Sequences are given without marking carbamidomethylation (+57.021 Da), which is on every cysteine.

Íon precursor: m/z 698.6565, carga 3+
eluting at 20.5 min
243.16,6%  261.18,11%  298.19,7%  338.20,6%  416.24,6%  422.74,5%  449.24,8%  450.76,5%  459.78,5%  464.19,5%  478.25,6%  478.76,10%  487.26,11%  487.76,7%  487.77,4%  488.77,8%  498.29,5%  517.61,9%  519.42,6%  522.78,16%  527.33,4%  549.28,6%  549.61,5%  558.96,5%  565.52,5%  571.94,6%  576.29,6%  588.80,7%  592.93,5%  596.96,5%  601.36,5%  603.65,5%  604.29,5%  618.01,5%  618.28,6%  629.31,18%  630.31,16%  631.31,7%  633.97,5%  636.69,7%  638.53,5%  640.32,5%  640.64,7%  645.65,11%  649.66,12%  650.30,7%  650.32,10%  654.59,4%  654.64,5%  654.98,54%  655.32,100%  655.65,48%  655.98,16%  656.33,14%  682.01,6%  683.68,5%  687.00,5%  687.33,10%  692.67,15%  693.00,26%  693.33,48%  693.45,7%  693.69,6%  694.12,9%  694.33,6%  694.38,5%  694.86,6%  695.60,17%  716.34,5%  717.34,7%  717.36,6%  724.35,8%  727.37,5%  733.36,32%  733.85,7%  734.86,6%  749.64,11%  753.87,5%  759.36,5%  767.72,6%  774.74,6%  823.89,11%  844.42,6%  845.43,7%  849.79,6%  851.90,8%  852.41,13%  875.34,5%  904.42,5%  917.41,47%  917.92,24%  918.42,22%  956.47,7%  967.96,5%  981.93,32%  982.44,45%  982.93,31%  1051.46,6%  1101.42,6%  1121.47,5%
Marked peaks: 261.18 is y2 | 449.24 is y4 | 1121.47 is y10 | 733.36 is y13^2 | 629.31 is b5 | 716.34 is b6 | 844.42 is b7 | 487.26 is b8^2 | 522.78 is b9^2 | 851.90 is b15^2 | 917.41 is b16^2 | 982.44 is b17^2 | 655.32 is b17^3 | 724.35 is y13-H2O^2 | 693.00 is prec-H2O^3
Ranked matches: {"ERIDDSKEAMERANGMEL": "99%"}
Theoretical neutral mass: 2092.9518 Da
Mass error: -1.9 ppm
Matched intensity: 30%
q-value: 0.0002
Taxon: Homo sapiens
Order not fixed by the main ion series: E1-D5, M10-N14

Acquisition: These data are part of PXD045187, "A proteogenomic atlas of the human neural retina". The sample was prepared from Homo sapiens. Conditions of this sample: material: neural retina; clinical group: healthy (no visual impairment). Digestion enzyme: chymotrypsin. Mass spectrometer: timsTOF Pro 2. Expect fragment mass errors of up to 0.5 m/z.